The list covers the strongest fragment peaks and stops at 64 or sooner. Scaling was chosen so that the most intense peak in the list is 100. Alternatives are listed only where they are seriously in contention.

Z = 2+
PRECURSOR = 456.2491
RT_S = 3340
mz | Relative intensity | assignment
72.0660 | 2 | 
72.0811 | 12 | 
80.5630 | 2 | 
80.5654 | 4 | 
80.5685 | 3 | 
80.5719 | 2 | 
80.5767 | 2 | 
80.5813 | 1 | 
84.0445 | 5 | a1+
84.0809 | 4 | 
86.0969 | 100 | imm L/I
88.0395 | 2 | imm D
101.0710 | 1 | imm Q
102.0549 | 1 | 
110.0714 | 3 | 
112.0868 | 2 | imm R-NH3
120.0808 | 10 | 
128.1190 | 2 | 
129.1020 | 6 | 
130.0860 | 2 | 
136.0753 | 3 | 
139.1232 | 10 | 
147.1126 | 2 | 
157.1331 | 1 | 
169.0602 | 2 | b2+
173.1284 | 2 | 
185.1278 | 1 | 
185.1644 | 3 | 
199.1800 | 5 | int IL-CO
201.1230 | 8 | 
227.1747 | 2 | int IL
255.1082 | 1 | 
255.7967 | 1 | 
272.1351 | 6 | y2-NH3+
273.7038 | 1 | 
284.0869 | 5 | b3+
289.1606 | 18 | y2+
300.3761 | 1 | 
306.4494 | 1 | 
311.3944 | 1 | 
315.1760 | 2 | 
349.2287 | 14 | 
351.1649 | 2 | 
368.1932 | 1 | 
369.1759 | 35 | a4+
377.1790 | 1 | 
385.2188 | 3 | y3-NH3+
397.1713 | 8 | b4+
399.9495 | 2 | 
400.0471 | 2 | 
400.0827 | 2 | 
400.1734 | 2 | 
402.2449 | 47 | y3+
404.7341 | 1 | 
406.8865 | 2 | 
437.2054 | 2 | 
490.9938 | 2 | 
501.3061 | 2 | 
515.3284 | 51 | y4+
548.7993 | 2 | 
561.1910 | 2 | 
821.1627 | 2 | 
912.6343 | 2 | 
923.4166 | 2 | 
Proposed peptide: (pyro)-QGDILLNR - fairly confident, 95%
Modified residues: cyclisation to pyroglutamate on the N-terminus; Calculated monoisotopic mass: 910.4872 Da; Bonds covered: 5 of 7; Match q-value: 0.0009; Protein: 26S proteasome non-ATPase regulatory subunit 6 (G4VGE8); Protein's organism: Schistosoma mansoni; Neutral mass: 910.484 Da

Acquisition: The sample under study is from Schistosoma mansoni. enzyme=trypsin. Data acquired on Q Exactive HF.